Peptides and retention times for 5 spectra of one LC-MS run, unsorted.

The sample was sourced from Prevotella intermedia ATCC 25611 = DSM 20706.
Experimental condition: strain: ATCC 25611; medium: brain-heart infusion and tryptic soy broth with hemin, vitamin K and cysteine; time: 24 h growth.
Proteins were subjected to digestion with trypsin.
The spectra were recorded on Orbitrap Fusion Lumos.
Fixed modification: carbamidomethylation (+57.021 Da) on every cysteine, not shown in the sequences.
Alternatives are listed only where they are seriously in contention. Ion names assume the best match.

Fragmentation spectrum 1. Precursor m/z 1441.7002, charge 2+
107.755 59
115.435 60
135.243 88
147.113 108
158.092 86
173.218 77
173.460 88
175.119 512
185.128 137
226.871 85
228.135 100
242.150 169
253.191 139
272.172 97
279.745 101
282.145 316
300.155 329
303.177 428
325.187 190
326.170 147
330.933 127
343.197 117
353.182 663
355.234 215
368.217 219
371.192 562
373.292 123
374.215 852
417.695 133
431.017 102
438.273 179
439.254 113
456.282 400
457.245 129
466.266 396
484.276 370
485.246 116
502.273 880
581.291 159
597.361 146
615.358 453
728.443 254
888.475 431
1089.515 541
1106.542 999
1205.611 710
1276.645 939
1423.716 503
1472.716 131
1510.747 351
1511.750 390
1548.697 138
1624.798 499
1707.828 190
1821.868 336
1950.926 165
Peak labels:
175.119 y1
303.177 y2
374.215 y3
502.273 y4
615.358 y5
728.443 y6
888.475 y7
1106.542 y8
1205.611 y9
1276.645 y10
1423.716 y11
1510.747 y12
1624.798 y13
300.155 b3
371.192 b4
484.276 b5
597.361 b6
158.092 y1-NH3
485.246 y4-NH3
1089.515 y8-NH3
1707.828 y14-CH4SO
1821.868 y15-CH4SO
282.145 b3-H2O
353.182 b4-H2O
466.266 b5-H2O
343.197 a4
456.282 a5
185.128 internal-LA
228.135 internal-LN
242.150 internal-LQ
355.234 internal-LLQ
1511.750 y12 isotope
Best candidate: EGLALLNGTQNM(+15.99)NSFAVW(+31.99)CLLQAQR
Match confidence: highly likely, 90%
RT: 55.7 min

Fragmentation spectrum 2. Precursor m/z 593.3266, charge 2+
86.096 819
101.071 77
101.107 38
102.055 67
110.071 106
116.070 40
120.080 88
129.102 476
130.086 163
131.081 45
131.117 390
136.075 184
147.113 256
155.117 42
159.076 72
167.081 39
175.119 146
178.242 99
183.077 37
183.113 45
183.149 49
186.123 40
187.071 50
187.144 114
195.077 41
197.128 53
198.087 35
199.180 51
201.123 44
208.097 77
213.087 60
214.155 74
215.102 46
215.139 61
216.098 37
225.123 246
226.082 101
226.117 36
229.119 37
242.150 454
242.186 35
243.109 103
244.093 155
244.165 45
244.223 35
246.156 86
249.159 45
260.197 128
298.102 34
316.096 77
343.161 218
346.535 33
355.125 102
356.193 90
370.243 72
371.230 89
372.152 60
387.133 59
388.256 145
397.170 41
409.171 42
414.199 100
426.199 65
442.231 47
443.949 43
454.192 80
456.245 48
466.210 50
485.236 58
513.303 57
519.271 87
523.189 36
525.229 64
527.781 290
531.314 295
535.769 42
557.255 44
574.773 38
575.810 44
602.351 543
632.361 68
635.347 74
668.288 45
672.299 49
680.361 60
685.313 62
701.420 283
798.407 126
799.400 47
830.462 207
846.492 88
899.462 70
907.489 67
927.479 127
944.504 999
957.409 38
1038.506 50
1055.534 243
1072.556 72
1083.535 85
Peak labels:
147.113 y1
260.197 y2
388.256 y3
531.314 y4
602.351 y5
701.420 y6
830.462 y7
944.504 y8
1072.556 y9
242.150 b2
356.193 b3
485.236 b4
798.407 b7
129.102 y1-H2O
130.086 y1-NH3
242.186 y2-H2O
370.243 y3-H2O
371.230 y3-NH3
513.303 y4-H2O
927.479 y8-NH3
1055.534 y9-NH3
527.781 y9-H2O^2+
225.123 b2-NH3
214.155 a2
201.123 internal-EV-CO
215.102 internal-AE(+14.02)
216.098 internal-NE-CO
226.082 internal-NE-H2O
229.119 internal-EV
243.109 internal-QN
244.093 internal-NE
343.161 internal-NEV
372.152 internal-QNE
414.199 internal-NEVA
442.231 internal-VAE(+14.02)Q
456.245 internal-AE(+14.02)QL
86.096 L/I immonium
101.071 Q immonium
101.107 K immonium
102.055 E immonium
Best candidate: IQNEVAE(+14.02)QLK
Match confidence: highly likely, 90%
RT: 28.7 min

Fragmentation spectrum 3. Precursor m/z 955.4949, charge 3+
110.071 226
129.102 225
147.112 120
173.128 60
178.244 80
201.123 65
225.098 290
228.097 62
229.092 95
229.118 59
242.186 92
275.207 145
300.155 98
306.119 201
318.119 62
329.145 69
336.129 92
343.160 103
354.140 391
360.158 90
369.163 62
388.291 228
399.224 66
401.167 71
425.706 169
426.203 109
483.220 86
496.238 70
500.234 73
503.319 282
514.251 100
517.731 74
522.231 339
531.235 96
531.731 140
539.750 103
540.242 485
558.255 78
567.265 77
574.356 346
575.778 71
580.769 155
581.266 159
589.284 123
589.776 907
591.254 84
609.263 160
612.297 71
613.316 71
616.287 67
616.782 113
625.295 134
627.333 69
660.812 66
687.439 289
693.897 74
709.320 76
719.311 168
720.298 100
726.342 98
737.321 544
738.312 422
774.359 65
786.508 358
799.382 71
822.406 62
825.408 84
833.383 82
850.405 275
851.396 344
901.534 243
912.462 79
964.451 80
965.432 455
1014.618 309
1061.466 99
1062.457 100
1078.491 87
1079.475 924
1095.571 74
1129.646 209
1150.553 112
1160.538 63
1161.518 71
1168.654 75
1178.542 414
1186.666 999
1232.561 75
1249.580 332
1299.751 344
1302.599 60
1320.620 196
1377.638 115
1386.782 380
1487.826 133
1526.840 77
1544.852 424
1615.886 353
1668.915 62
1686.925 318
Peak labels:
147.112 y1
275.207 y2
388.291 y3
503.319 y4
574.356 y5
687.439 y6
786.508 y7
901.534 y8
1014.618 y9
1129.646 y10
1186.666 y11
1299.751 y12
1386.782 y13
693.897 y13^2+
1487.826 y14
1544.852 y15
1615.886 y16
1686.925 y17
225.098 b2
354.140 b3
522.231 b5
609.263 b6
737.321 b7
369.163 b7^2+
850.405 b8
425.706 b8^2+
965.432 b9
483.220 b9^2+
1079.475 b10
540.242 b10^2+
1178.542 b11
589.776 b11^2+
1249.580 b12
625.295 b12^2+
1320.620 b13
660.812 b13^2+
1377.638 b14
129.102 y1-H2O
1168.654 y11-H2O
1526.840 y15-H2O
1668.915 y17-H2O
336.129 b3-H2O
591.254 b6-H2O
719.311 b7-H2O
720.298 b7-NH3
360.158 b7-H2O^2+
833.383 b8-NH3
1061.466 b10-H2O
1062.457 b10-NH3
531.235 b10-H2O^2+
531.731 b10-NH3^2+
1160.538 b11-H2O
1161.518 b11-NH3
580.769 b11-H2O^2+
581.266 b11-NH3^2+
1232.561 b12-NH3
616.287 b12-H2O^2+
616.782 b12-NH3^2+
1302.599 b13-H2O
774.359 b16-H2O^2+
822.406 a8
1150.553 a11
173.128 internal-SL-CO
201.123 internal-SL
229.118 internal-IN(+0.98)
242.186 internal-LK
300.155 internal-LAD
329.145 internal-N(+0.98)NV
343.160 internal-IN(+0.98)N
399.224 internal-LGDL
401.167 internal-GDLD
612.297 internal-PASQIN(+0.98)
110.071 H immonium
Best candidate: HSEPASQIN(+0.98)NVAAGTSLGDLDVLADLKK
Match confidence: highly likely, 95%
RT: 45.9 min

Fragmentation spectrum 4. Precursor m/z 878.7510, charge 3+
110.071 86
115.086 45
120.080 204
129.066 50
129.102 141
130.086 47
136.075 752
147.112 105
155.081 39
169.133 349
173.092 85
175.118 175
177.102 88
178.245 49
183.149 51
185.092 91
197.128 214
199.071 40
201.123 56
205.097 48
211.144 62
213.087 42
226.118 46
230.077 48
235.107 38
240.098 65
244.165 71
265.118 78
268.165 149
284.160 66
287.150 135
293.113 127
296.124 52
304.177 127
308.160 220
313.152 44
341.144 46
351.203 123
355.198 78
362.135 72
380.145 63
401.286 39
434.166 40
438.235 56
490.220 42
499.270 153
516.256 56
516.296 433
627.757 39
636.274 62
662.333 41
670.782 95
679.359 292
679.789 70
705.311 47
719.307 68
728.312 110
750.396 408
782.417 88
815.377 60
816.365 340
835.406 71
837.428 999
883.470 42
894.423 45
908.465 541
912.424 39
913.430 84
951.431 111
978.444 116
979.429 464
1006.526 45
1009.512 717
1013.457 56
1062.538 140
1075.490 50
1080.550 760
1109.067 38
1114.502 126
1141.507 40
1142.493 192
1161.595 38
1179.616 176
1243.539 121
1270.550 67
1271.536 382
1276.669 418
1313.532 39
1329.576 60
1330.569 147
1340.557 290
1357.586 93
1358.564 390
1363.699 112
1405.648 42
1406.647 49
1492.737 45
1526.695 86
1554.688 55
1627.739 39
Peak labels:
175.118 y1
516.296 y4
679.359 y5
750.396 y6
837.428 y7
908.465 y8
1009.512 y9
1080.550 y10
1179.616 y11
1276.669 y12
1363.699 y13
1492.737 y14
304.177 b2
516.256 b4
816.365 b7
979.429 b8
490.220 b8^2+
1142.493 b9
1271.536 b10
636.274 b10^2+
1358.564 b11
679.789 b11^2+
728.312 b12^2+
1554.688 b13
978.444 b18^2+
499.270 y4-NH3
662.333 y5-NH3
1062.538 y10-H2O
1161.595 y11-H2O
287.150 b2-NH3
627.757 b10-NH3^2+
1340.557 b11-H2O
670.782 b11-H2O^2+
719.307 b12-H2O^2+
951.431 a8
1243.539 a10
1330.569 a11
1526.695 a13
155.081 internal-AT-H2O
169.133 internal-PV-CO
173.092 internal-AT
183.149 internal-PL-CO
185.092 internal-SP
197.128 internal-PV
211.144 internal-PL
213.087 internal-PN(+0.98)
235.107 internal-AY
265.118 internal-YE-CO
268.165 internal-PVA
284.160 internal-SPV
293.113 internal-YE
355.198 internal-SPVA
362.135 internal-YES-H2O
380.145 internal-YES
120.080 F immonium
136.075 Y immonium
Best candidate: FRPN(+0.98)EGNYYESPVATASAYPLMR
Match confidence: highly likely, 90%
Lower-ranked matches: FRPNEGN(+0.98)YYESPVATASAYPLMR [less likely, 5%]
Positional isomers that this scan does not fully resolve.
RT: 42.9 min

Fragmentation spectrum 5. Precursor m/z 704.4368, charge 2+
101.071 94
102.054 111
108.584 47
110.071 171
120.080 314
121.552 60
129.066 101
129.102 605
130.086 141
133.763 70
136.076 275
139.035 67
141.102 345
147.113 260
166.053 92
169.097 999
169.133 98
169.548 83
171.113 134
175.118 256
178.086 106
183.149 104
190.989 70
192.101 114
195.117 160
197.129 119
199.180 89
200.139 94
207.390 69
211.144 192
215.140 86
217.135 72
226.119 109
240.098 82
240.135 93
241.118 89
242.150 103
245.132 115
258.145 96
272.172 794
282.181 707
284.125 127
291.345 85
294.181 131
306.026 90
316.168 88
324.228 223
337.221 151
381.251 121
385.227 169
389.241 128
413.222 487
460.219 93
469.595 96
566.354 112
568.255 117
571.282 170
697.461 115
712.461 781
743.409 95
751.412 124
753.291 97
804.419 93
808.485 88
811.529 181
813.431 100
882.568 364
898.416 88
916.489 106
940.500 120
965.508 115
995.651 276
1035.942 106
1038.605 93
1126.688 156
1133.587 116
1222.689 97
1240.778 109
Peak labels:
147.113 y1
389.241 y3
712.461 y6
811.529 y7
882.568 y8
995.651 y9
1126.688 y10
169.097 b2
282.181 b3
413.222 b4
129.102 y1-H2O
130.086 y1-NH3
258.145 y2-H2O
141.102 a2
385.227 a4
316.168 internal-ALM
324.228 internal-PLI
381.251 internal-IAVP
566.354 internal-PLIIE
102.054 E immonium
Best candidate: PALMIAVPLIIEK
Match confidence: almost certain, 99%
RT: 54.3 min